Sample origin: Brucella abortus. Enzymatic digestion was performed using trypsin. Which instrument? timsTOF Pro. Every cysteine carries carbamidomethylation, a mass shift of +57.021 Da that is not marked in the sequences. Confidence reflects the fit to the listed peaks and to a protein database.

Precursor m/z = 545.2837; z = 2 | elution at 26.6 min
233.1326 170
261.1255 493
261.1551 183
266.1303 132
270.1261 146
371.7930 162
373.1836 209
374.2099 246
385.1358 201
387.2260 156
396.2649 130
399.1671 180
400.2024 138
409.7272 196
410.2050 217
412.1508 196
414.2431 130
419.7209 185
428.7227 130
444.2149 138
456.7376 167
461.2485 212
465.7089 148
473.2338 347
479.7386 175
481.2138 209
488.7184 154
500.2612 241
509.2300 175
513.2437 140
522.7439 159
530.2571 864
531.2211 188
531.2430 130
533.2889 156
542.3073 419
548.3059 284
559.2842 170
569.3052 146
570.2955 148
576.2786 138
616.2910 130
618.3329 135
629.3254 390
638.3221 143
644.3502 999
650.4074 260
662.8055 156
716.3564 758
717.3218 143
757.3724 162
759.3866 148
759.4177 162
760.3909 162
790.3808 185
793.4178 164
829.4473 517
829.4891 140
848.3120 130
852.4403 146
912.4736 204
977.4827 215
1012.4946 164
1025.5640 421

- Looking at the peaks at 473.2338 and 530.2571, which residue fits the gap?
  The match is glycine (G): gap 57.0233, residue mass 57.0215.

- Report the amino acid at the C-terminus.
  Residue: lysine (K).

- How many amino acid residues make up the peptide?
  It contains 10 residues.

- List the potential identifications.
  IM[+15.9949]ISVGPDNK (confidence 99%)

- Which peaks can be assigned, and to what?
  261.1551 y2 | 473.2338 y4 | 530.2571 y5 | 629.3254 y6 | 716.3564 y7 | 829.4473 y8 | 261.1255 b2 | 374.2099 b3 | 912.4736 y9-CH4SO | 479.7386 y9-H2O++ | 233.1326 a2

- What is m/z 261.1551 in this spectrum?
  m/z 261.1551: y2, the last 2 residues (NK), charge 1+.